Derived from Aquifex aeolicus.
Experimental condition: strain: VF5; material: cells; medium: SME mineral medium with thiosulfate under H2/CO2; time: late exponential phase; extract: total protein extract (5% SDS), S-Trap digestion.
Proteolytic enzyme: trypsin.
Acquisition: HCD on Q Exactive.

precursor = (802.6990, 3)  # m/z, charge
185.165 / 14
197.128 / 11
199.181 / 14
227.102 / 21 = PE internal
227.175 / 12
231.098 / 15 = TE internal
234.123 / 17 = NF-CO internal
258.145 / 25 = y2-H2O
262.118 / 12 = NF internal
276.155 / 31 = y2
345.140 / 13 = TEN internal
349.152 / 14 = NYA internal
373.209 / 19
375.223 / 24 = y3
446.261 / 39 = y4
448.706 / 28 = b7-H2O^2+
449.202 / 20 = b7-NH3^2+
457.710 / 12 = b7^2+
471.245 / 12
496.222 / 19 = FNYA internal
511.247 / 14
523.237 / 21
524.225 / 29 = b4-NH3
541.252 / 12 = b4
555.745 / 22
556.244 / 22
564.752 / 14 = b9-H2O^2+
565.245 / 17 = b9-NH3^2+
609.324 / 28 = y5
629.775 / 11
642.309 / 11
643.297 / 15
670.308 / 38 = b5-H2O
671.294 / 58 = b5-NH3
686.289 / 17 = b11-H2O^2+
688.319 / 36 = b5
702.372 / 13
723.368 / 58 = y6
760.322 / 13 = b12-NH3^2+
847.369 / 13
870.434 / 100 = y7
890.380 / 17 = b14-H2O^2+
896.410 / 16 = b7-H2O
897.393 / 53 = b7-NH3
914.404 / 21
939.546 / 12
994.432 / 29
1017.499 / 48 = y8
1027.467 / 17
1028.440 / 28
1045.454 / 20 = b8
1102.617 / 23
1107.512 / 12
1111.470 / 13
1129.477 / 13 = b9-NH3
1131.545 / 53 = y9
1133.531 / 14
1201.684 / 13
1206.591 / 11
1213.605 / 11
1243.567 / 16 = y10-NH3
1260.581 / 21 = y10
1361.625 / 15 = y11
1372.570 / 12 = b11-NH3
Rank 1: QQFHFPEMTENFFNYAVEK, probability 99%
Modified residues: none | Formula: C112H152N26O32S | Precursor error: -1.5 ppm | Matched intensity: 70% | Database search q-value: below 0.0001 | Protein match: N-acetyl-gamma-glutamyl-phosphate reductase (argC, O67724) | Position in protein: 190-208 | Precursor neutral mass: 2405.075 Da | Residues the ladder does not order: Q1-H4, P6-E7, E18-K19
Looks chimeric with: VLSSLKPVDYVVIFEEDTPEK, charge 3, m/z 803.09; its peaks: y3 373.21, y7 847.37, b9 939.55, y8 994.43, b10 1102.62, y9 1107.51, b11 1201.68, y10 1206.59